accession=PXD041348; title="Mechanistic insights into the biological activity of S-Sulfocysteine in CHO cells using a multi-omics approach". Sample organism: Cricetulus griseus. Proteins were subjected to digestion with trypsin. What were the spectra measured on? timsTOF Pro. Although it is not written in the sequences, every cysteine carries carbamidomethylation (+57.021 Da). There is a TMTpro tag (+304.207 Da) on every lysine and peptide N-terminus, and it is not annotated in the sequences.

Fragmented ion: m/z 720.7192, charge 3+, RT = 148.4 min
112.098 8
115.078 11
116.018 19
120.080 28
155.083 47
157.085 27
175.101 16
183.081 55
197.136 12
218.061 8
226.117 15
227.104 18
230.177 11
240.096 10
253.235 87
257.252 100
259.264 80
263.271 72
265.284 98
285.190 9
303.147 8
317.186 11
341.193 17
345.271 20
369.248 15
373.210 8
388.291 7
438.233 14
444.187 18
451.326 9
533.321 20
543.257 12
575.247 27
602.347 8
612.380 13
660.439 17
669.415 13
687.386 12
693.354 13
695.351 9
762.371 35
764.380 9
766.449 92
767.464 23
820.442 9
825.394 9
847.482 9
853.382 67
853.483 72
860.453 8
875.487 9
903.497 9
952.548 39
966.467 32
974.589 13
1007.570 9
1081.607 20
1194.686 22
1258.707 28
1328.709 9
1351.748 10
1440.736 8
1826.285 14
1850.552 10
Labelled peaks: 612.380 = y5, 669.415 = y6 +G, 766.449 = y7 +P, 853.483 = y8 +S, 952.548 = y9 +V, 1081.607 = y10 +E, 1194.686 = y11 +L, 533.321 = b2 +DL, 693.354 = b3 +C, 853.382 = b4 +C, 966.467 = b5 +L, 825.394 = a4
Candidate: DLCCLLEVSPGPQLVR
ID confidence: 0.99
Mods: only the fixed ones
Elemental formula: C87[13C]7H159N23[15N]2O28S2
Monoisotopic mass: 2159.1403 Da
Error: -2.1 ppm
Share of listed intensity explained: 26%
Cleavages seen: 10 of 15
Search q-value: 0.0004
Precursor neutral mass: 2159.136 Da
Residues whose order the peaks leave open: D1-L2, P12-R16